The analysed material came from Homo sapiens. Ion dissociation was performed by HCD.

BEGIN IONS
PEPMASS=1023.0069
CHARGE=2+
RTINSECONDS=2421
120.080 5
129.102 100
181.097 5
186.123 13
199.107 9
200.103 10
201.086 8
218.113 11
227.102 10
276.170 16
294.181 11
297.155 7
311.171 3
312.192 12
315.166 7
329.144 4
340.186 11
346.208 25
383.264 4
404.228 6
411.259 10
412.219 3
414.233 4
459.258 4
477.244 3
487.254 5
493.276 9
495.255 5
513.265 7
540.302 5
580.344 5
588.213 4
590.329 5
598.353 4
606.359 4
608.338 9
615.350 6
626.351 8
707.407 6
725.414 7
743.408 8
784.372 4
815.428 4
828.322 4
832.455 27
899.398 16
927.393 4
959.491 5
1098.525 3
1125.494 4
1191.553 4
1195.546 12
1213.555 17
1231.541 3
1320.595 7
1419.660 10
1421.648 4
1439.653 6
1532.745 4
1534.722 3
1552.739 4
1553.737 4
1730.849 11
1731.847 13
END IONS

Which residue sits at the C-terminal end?
The residue is alanine (A).

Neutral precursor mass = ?
2043.999 Da, i.e. (m/z − 1.00728) × 2.

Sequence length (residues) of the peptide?
18 amino acid residues.

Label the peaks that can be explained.
218.113 [y2 +QA], 346.208 [y3 +K], 493.276 [y4 +F], 606.359 [y5 +L], 832.455 [y7 +PE], 1191.553 [y10 +EDD], 1320.595 [y11 +E], 1419.660 [y12 +V], 1532.745 [y13 +I], 1730.849 [y15 +PT], 315.166 [b3 +EGK], 412.219 [b4 +P], 513.265 [b5 +T], 626.351 [b6 +I], 725.414 [b7 +V], 1098.525 [b10 +EED], 1213.555 [b11 +D], 1439.653 [b13 +PE], 1552.739 [b14 +L], 200.103 [y2-H2O], 201.086 [y2-NH3], 815.428 [y7-NH3], 297.155 [b3-H2O], 495.255 [b5-H2O], 608.338 [b6-H2O], 707.407 [b7-H2O], 1195.546 [b11-H2O], 1421.648 [b13-H2O], 1534.722 [b14-H2O], 598.353 [a6], 181.097 [internal PT-H2O], 186.123 [internal GK], 199.107 [internal PT], 227.102 [internal PE], 276.170 [internal FK], 294.181 [internal PTI-H2O], 312.192 [internal PTI], 340.186 [internal PEL], 404.228 [internal FKQ], 411.259 [internal PTIV], 487.254 [internal PELF], 540.302 [internal PTIVE], 615.350 [internal PELFK], 743.408 [internal PELFKQ], 120.080 [F immonium], 1553.737 [b14 iso1], 1731.847 [y15 iso1]

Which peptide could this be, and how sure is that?
EGKPTIVEEDDPELFKQA (99%)

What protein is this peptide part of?
DnaJ homolog subfamily C member 8 (DNAJC8, O75937), residues 144 to 161.

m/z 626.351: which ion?
The ion observed at m/z 626.351 is b6. It represents the first 6 residues (EGKPTI), charge 1+.

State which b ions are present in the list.
b3, b4, b5, b6, b7, b10, b11, b13 and b14.

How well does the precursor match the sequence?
-0.4 ppm, based on a calculated m/z of 1023.0073.